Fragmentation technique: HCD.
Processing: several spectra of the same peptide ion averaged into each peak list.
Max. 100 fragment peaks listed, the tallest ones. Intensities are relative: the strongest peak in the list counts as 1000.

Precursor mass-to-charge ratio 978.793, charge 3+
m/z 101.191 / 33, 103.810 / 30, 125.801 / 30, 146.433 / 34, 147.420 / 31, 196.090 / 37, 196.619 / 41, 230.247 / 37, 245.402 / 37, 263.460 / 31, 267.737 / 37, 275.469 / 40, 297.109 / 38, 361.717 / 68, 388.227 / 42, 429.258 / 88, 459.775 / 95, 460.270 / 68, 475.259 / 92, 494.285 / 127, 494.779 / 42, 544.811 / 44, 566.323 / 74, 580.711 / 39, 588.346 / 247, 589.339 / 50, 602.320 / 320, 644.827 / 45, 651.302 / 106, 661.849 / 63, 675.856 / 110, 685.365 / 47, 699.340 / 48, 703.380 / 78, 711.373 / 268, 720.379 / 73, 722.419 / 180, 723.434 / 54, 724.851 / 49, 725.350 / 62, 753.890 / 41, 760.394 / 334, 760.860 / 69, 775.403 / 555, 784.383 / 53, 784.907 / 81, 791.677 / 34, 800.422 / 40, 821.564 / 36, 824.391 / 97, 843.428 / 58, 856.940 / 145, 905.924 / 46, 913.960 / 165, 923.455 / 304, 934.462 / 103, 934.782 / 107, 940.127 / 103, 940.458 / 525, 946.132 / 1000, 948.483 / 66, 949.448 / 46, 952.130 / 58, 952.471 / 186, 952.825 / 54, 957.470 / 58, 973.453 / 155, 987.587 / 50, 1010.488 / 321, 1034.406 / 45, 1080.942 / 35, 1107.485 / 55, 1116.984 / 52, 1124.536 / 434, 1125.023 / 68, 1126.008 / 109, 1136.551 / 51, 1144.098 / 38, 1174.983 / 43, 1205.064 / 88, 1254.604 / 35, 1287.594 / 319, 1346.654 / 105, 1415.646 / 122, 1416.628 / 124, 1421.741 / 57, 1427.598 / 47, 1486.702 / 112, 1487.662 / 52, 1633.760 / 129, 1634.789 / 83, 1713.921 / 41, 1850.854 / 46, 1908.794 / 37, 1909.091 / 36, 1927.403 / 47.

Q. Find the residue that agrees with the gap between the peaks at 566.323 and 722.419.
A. The peaks are 156.096 apart, matching arginine (R) with residue mass 156.101.

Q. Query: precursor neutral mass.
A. With 1.00728 as the proton mass, (m/z − 1.00728) × 3 = 2933.357 Da.

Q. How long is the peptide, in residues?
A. The peptide has 25 residues.

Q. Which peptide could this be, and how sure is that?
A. [iTRAQ4plex]-NGLHRPVS[Phospho]TDFAQYNSYGDISGGVR, highly likely

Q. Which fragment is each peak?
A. 946.13 -> prec-H3PO4+++ | 775.40 -> b13-H3PO4++ | 1124.54 -> y11+ | 760.39 -> y8+ | 1010.49 -> y10+ | 602.32 -> b10-H3PO4++ | 1287.59 -> y12+ | 923.46 -> y9+ | 711.37 -> b12-H3PO4++ | 588.35 -> y6+ | 722.42 -> b5+ | 913.96 -> b15-H3PO4++ | 856.94 -> b14-H3PO4++ | 1633.76 -> y15+ | 494.29 -> b8-H3PO4++ | 1416.63 -> y13+ isotope | 1415.65 -> y13+ | 1486.70 -> y14+ | 675.86 -> b11-H3PO4++ | 651.30 -> b10++ | 824.39 -> b13++ | 459.78 -> b7++ | 475.26 -> y5+ | 429.26 -> b3+ | 1634.79 -> y15+ isotope | 703.38 -> y7+ | 566.32 -> b4+ | 361.72 -> b5++ | 460.27 -> b7++ isotope | 1125.02 -> b19-H3PO4++ | 725.35 -> b11++ isotope | 957.47 -> b16-H3PO4++ | 1421.74 -> b12-H3PO4+ | 1107.49 -> y11-NH3+ | 723.43 -> b5+ isotope | 589.34 -> y6+ isotope | 724.85 -> b11++ | 699.34 -> y13-H2O++ | 685.37 -> y7-H2O+ | 905.92 -> b14++ | 544.81 -> b9-H3PO4++ | 388.23 -> y4+ | 494.78 -> b8-H3PO4++ isotope

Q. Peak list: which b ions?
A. b3, b4, b5, b7, b10, b11, b13 and b14.

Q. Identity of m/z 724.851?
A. Peak m/z 724.851 -> b11++: the first 11 residues (NGLHRPVSTDF), charge 2+.

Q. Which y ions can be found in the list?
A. y4, y5, y6, y7, y8, y9, y10, y11, y12, y13, y14 and y15.